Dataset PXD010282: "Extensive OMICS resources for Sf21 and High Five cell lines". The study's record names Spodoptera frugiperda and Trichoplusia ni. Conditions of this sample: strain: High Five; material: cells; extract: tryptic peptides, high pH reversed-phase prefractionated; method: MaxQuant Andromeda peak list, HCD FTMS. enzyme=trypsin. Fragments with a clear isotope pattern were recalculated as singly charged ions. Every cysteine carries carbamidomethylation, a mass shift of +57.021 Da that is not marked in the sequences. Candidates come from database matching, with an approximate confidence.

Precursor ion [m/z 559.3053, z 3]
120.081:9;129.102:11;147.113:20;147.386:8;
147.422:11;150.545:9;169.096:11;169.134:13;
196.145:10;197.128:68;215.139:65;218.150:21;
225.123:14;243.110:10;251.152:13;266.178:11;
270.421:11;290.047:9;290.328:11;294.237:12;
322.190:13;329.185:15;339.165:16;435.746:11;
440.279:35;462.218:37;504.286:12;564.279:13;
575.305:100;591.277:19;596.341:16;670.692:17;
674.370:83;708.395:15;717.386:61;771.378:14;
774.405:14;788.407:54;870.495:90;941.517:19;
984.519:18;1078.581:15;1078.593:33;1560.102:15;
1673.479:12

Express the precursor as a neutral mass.
Neutral mass = 3 × (m/z − 1.00728) = 1674.894 Da.

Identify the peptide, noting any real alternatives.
{"ELNQLHAPVVLDEAK": "99%"}

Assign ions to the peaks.
| m/z | ion |
|---|---|
| 129.102 | y1-H2O |
| 147.113 | y1 |
| 169.096 | AP internal |
| 169.134 | PV-CO internal |
| 197.128 | PV internal |
| 215.139 | a2 |
| 218.150 | y2 |
| 225.123 | b2-H2O |
| 243.110 | NQ internal |
| 251.152 | LH internal |
| 322.190 | LHA internal |
| 329.185 | a3 |
| 339.165 | b3-H2O |
| 435.746 | y8 2+ |
| 462.218 | y4 |
| 575.305 | y5 |
| 596.341 | y11 2+ |
| 674.370 | y6 |
| 708.395 | y13-H2O 2+ |
| 717.386 | y13 2+ |
| 788.407 | b7-H2O |
| 870.495 | y8 |
| 941.517 | y9 |
| 984.519 | b9-H2O |
| 1078.593 | y10 |

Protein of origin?
Uncharacterized protein LOC113503342 (LOC113503342, A0A7E5WK02, Trichoplusia ni), residues 1885 to 1899.

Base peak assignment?
Ion y5 is the peak at m/z 575.305: the last 5 residues (LDEAK), charge 1+.